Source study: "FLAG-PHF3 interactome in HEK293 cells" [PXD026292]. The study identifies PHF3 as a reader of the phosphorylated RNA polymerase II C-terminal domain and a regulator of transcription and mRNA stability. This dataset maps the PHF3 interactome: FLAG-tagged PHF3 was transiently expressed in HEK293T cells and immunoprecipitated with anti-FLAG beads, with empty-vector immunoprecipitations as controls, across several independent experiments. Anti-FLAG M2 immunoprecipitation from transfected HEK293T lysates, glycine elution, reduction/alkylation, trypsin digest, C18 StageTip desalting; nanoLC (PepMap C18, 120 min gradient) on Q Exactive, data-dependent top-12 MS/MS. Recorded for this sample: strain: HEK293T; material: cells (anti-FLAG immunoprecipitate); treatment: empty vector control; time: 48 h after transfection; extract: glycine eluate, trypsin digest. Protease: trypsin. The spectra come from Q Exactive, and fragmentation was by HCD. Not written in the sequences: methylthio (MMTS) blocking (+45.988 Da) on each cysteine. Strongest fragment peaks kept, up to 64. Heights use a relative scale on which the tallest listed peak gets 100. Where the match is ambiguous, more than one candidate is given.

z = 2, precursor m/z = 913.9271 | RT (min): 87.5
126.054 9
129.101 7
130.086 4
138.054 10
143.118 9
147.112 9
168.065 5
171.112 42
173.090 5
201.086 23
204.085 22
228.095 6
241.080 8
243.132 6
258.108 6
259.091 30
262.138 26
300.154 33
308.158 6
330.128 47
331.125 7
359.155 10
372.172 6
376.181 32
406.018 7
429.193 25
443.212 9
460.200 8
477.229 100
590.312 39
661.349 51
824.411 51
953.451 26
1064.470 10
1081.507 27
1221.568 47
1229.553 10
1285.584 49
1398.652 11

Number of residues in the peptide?
Number of residues: 16.

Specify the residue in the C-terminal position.
Lysine, written K.

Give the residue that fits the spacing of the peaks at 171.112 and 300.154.
Peak-to-peak difference 129.042; matches glutamate (E), residue mass 129.043.

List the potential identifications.
VAEELGM[Oxidation]QEYAITNDK
Match confidence: very high, 99%

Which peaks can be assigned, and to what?
129.101 y1-H2O | 130.086 y1-NH3 | 143.118 a2 | 147.112 y1 | 171.112 b2 | 173.090 internal AE-CO | 201.086 internal AE | 241.080 internal EE-H2O | 243.132 internal EL | 258.108 internal QE | 259.091 internal EE | 262.138 y2 | 300.154 b3 | 330.128 internal AEE | 331.125 internal TND | 359.155 y3-NH3 | 372.172 internal EEL | 376.181 y3 | 429.193 b4 | 443.212 internal AEEL | 460.200 y4-NH3 | 477.229 y4 | 590.312 y5 | 661.349 y6 | 824.411 y7 | 953.451 y8 | 1081.507 y9 | 1221.568 y11-CH4SO | 1398.652 y12

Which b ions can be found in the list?
b2, b3 and b4.

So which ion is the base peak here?
That's y4 at m/z 477.229, in other words the last 4 residues (TNDK), charge 1+.